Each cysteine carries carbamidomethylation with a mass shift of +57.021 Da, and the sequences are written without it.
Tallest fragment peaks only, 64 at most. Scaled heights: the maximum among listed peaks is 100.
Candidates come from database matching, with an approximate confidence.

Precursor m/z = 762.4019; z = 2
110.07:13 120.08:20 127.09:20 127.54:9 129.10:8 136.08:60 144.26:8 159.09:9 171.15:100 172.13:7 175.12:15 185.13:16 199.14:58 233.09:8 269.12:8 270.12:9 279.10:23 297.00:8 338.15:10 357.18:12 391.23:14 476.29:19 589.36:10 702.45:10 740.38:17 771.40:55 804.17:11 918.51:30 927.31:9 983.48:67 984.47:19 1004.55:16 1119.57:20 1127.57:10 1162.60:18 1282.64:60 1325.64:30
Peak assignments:
  129.10 y1-H2O
  136.08 immonium Y
  171.15 a2
  199.14 b2
  279.10 int. YD
  476.29 y4
  589.36 y5
  702.45 y6
  918.51 y8
  1162.60 y10
  1325.64 y11
Call: VVYDESELIK(+43.01)SAK, 85% / something else, 15%
Mods: carbamylation on K10
Formula: C67H110N16O24
Cleavages seen: 6 of 12
Species: Pseudomonas aeruginosa
Precursor neutral mass: 1522.789 Da

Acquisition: Sample species: Pseudomonas aeruginosa BWHPSA046. Experimental condition: strain: PAO1; material: total cell lysate; extract: streptavidin enrichment of desthiobiotin-clicked proteins. The digestion used trypsin. Acquired on Q Exactive Plus. Note that fragments of known charge are reported as if singly charged.